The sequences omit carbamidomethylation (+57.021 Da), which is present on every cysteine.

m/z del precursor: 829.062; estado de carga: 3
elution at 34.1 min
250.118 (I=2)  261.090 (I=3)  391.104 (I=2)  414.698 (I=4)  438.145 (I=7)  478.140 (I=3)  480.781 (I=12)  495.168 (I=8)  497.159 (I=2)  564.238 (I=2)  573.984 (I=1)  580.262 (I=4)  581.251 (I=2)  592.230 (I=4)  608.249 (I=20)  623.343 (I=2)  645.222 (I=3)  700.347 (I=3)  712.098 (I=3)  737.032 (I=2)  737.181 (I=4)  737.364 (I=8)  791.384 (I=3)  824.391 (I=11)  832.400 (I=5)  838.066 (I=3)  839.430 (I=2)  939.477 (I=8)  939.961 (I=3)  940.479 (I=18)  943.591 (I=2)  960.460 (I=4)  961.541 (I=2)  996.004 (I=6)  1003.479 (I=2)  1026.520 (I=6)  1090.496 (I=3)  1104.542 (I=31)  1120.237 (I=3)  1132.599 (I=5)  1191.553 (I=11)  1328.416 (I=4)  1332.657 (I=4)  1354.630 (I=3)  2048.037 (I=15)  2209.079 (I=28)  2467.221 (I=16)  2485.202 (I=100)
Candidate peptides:
1) NYCGLPGEYWLGN(deam)DKISQLTR (confidence 0.30)
2) NYCGLPGEYWLGNDKISQ(deam)LTR (confidence 0.05)
Same sequence; the site is what is uncertain.
Labelled peaks (first sequence):
m/z 480.781: y8²⁺
m/z 1132.599: y10
m/z 623.343: y11²⁺
m/z 939.477: y16²⁺
m/z 996.004: y17²⁺
m/z 2048.037: y18
m/z 1104.542: y19²⁺
m/z 438.145: b3
m/z 495.168: b4
m/z 608.249: b5
m/z 261.090: b2-NH3
m/z 478.140: b4-NH3
m/z 250.118: a2

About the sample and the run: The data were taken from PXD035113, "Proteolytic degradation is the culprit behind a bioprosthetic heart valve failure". The analysed material came from Homo sapiens. The proteins underwent trypsin digestion. The mass spectrometer used for acquisition was maXis.